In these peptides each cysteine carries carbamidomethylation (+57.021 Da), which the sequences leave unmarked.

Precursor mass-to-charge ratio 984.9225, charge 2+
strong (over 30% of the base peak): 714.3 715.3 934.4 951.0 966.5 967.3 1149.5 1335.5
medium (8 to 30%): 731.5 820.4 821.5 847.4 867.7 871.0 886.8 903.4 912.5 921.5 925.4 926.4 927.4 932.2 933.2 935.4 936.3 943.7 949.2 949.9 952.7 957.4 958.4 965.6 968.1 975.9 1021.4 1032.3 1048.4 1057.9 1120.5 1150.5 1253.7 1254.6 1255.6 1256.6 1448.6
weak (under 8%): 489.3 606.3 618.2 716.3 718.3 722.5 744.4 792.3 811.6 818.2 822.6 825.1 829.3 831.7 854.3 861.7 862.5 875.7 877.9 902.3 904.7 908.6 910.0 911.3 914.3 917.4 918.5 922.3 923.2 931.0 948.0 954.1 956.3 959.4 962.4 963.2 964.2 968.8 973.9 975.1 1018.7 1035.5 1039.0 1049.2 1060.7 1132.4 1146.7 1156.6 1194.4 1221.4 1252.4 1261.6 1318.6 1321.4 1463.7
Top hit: VEYELWTNSNDECGPR (99%)
PTMs: only the fixed ones
Molecular formula: C83H121N23O31S
Error: -0.8 ppm
Explained intensity: 30%
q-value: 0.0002
Order not shown by the fragments: V1-E2, Y3-E4, N10-D11, C13-R16
Assigned peaks:
y4: 489.3
a5: 606.3
y5: 618.2
a6: 792.3
b6: 820.4
b6 13C: 821.5
y7-H2O: 829.3
y7: 847.4
y14++: 871.0
b7-H2O: 903.4
y8-NH3: 917.4
b7: 921.5
b7 13C: 922.3
y8: 934.4
y8 13C: 935.4
prec-H2O++: 975.9
b8: 1035.5
y9: 1048.4
y9 13C: 1049.2
y10-NH3: 1132.4
y10: 1149.5
y10 13C: 1150.5
y11-NH3: 1318.6
y11: 1335.5
y12: 1448.6

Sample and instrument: Protease for the digest: trypsin. The peptide ions were fragmented by CID. Fragment tolerance: 0.5 m/z.